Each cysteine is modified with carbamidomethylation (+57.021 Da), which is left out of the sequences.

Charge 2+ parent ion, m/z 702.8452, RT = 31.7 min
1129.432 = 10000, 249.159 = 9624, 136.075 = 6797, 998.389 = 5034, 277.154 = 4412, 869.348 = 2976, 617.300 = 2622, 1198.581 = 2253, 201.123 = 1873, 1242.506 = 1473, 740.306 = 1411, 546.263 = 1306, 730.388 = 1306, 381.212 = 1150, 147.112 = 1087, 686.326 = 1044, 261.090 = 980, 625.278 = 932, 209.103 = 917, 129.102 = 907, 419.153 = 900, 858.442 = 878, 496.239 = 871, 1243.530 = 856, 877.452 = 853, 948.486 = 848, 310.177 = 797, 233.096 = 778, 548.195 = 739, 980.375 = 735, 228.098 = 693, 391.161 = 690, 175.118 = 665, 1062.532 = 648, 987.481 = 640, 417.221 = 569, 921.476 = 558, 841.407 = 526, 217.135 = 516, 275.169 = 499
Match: DLNNANNFNIQK
Match confidence: 90%
Lower-ranked matches: none close
Mods: none
Molecular formula: C59H93N19O21
Monoisotopic mass: 1403.6793 Da
Matched intensity: 9%
Measured neutral mass: 1403.676 Da
Order taken from the database: D1-N3, N6-I10
Annotation:
147.112 y1+
275.169 y2+
877.452 y7+
948.486 y8+
1062.532 y9+
129.102 y1-H2O+
201.123 a2+

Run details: Proteins were cut into peptides with trypsin. The instrument in this experiment was LTQ Orbitrap Elite; ions were fragmented by HCD.